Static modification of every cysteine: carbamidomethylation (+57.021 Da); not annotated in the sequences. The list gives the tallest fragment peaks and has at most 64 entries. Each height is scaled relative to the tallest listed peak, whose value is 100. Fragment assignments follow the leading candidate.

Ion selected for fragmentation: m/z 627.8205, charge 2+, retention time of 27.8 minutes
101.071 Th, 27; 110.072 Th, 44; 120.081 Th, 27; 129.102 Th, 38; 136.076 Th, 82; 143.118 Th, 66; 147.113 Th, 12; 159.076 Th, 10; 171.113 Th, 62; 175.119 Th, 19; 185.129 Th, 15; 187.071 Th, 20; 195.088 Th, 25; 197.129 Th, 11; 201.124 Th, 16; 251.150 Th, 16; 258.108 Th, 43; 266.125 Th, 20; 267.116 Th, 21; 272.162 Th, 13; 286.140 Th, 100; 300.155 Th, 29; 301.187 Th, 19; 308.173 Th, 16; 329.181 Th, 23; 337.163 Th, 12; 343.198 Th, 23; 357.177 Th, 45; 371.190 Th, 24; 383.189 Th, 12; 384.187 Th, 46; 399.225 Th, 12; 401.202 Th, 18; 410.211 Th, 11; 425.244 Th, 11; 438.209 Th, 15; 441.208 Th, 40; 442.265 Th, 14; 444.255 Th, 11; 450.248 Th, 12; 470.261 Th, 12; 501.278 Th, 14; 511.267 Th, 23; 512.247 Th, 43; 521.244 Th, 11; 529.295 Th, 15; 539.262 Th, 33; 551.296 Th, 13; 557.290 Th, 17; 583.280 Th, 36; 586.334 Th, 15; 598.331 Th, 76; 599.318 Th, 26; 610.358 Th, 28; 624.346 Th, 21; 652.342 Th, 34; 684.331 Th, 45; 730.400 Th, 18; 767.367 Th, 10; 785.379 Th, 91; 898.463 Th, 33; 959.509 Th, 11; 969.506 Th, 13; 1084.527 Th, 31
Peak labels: 110.072 immonium H | 143.118 a2 | 159.076 int(AD-CO) | 171.113 b2 | 185.129 int(AL) | 187.071 int(AD) | 195.088 int(GH) | 251.150 int(HL) | 258.108 int(ADA) | 266.125 int(AGH) | 286.140 b3 | 300.155 int(DAL) | 308.173 int(GHL) | 329.181 a4 | 337.163 int(AAGH) | 357.177 b4 | 371.190 int(ADAL) | 384.187 y3 | 401.202 int(DALT) | 441.208 y4 | 442.265 a5 | 470.261 b5 | 512.247 y5 | 583.280 y6 | 684.331 y7 | 767.367 y8-H2O | 785.379 y8 | 898.463 y9 | 969.506 y10 | 1084.527 y11
Leading candidate: VADALTTAAGHLD [99%]
Modified residues: none
Chemical formula: C53H87N15O20
Calculated mass: 1253.6252 Da
Mass error: +1.0 ppm
Matched intensity: 57%
Precursor neutral mass: 1253.626 Da
Cleavage: one end was not made by the enzyme
Stretches of unproven order: V1-A2, H11-D13

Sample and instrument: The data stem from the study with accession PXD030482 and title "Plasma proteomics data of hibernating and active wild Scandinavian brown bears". Origin (species): Ursus arctos arctos. Sample details: material: blood plasma (EDTA); extract: 50K MWCO filter permeate. The proteins were cleaved with trypsin. Run on Q Exactive HF, fragmented with HCD.